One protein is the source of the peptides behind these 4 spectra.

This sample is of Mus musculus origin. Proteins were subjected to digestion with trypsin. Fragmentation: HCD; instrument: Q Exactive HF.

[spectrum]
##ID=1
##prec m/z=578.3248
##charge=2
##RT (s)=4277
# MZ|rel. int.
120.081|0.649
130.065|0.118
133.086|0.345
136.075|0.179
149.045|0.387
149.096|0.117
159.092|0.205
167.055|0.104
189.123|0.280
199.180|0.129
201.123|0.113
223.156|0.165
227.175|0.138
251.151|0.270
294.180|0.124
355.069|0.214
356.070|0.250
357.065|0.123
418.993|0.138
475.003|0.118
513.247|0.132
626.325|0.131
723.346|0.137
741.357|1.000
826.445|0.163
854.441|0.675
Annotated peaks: 189.123 -> y2 +LG, 251.151 -> b2 +HL, 513.247 -> b4 +DF, 626.325 -> b5 +L, 741.357 -> b6 +D, 854.441 -> b7 +I, 723.346 -> b6-H2O, 223.156 -> a2, 826.445 -> a7, 199.180 -> internal IL-CO, 227.175 -> internal IL, 120.081 -> Imm-F
Proposed peptide: HLDFLDILLG [0.99]

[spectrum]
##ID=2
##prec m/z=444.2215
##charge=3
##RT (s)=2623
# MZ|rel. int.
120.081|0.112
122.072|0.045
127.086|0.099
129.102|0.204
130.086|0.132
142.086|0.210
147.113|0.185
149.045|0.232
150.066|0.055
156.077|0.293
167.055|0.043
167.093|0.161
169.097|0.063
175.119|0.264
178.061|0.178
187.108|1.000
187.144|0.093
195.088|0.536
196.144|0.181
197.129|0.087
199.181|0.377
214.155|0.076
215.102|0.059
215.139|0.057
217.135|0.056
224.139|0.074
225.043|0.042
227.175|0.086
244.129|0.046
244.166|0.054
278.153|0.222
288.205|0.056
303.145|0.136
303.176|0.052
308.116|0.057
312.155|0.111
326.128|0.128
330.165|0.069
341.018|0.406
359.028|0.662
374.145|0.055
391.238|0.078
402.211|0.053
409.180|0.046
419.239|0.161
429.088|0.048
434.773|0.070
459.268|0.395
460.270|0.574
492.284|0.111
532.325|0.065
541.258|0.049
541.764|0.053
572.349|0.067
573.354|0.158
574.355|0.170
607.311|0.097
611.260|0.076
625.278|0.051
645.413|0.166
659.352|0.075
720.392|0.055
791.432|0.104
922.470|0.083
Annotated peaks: 147.113 -> y1 +K, 278.153 -> y2 +M, 391.238 -> y3 +L, 492.284 -> y4 +T, 607.311 -> y5 +D, 720.392 -> y6 +L, 791.432 -> y7 +A, 922.470 -> y8 +M, 215.102 -> b2 +DV, 409.180 -> b4 +GH, 611.260 -> b6 +MA, 129.102 -> y1-H2O, 130.086 -> y1-NH3, 187.108 -> a2, 244.129 -> a3, 312.155 -> internal LDT-H2O, 326.128 -> internal GHM, 330.165 -> internal LDT
Proposed peptide: DVGHMALDTLMK [0.99]

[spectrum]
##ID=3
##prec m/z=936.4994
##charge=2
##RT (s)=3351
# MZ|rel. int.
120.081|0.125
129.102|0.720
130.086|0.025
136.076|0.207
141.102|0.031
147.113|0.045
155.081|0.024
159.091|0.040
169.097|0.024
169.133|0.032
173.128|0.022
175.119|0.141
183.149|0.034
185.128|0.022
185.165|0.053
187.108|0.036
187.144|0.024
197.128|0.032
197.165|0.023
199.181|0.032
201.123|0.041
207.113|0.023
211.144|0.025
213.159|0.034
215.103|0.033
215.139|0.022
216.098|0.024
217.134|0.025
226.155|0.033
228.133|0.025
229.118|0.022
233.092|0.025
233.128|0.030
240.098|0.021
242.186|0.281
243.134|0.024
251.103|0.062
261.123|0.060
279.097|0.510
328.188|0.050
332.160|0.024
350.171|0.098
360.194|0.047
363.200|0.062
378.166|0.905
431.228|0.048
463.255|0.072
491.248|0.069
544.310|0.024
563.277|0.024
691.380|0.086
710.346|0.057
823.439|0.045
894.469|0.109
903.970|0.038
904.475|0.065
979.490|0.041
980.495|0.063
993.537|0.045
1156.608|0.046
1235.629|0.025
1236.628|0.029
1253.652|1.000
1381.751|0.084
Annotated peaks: 175.119 -> y1 +R, 363.200 -> y3 +ST, 563.277 -> y5 +AE, 710.346 -> y6 +F, 823.439 -> y7 +I, 894.469 -> y8 +A, 993.537 -> y9 +V, 1156.608 -> y10 +Y, 1253.652 -> y11 +P, 1381.751 -> y12 +K, 691.380 -> y12^2, 279.097 -> b2 +YD, 378.166 -> b3 +V, 491.248 -> b4 +L, 1235.629 -> y11-H2O, 1236.628 -> y11-NH3, 251.103 -> a2, 350.171 -> a3, 463.255 -> a4, 185.128 -> internal AI, 185.165 -> internal VL-CO, 187.108 -> internal DV-CO, 213.159 -> internal VL, 215.103 -> internal DV, 226.155 -> internal KP, 233.128 -> internal PY-CO, 242.186 -> internal LK, 261.123 -> internal PY, 328.188 -> internal DVL, 360.194 -> internal PYV, 431.228 -> internal PYVA, 544.310 -> internal PYVAI, 120.081 -> Imm-F, 136.076 -> Imm-Y
Proposed peptide: YDVLKPYVAIFAESTR [0.99]

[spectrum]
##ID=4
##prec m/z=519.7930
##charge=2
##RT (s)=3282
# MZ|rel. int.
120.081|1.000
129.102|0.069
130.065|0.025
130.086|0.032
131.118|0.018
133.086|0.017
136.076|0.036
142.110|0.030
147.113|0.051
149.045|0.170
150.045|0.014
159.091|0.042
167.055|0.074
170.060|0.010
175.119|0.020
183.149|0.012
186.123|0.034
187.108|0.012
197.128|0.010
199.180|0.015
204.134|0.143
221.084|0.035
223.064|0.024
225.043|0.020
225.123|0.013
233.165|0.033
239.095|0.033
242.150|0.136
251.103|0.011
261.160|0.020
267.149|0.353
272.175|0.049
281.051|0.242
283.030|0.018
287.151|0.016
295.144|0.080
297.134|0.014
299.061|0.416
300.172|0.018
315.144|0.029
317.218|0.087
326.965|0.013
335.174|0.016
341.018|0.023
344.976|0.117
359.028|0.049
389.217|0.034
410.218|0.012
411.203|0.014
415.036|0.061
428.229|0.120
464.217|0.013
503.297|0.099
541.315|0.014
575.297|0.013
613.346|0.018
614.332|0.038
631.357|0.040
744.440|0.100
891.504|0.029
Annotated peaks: 147.113 -> y1 +K, 204.134 -> y2 +G, 317.218 -> y3 +I, 503.297 -> y4 +W, 631.357 -> y5 +Q, 744.440 -> y6 +L, 891.504 -> y7 +F, 295.144 -> b2 +FF, 129.102 -> y1-H2O, 130.086 -> y1-NH3, 186.123 -> y2-H2O, 187.108 -> y2-NH3, 614.332 -> y5-NH3, 267.149 -> a2, 233.165 -> internal FL-CO, 242.150 -> internal LQ, 261.160 -> internal FL, 272.175 -> internal WI-CO, 287.151 -> internal QW-CO, 300.172 -> internal WI, 315.144 -> internal QW, 389.217 -> internal FLQ, 428.229 -> internal LQW, 541.315 -> internal LQWI, 575.297 -> internal FLQW, 120.081 -> Imm-F, 159.091 -> Imm-W
Proposed peptide: FFLQWIGK [0.99]

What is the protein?
Cytochrome P450 4B1 (Cyp4b1, Q64462).

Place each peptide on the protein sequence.
FFLQWIGK (117-124), YDVLKPYVAIFAESTR (147-162), DVGHMALDTLMK (183-194), HLDFLDILLG (282-291).

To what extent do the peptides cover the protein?
covered=46; length=511 residues; coverage=9%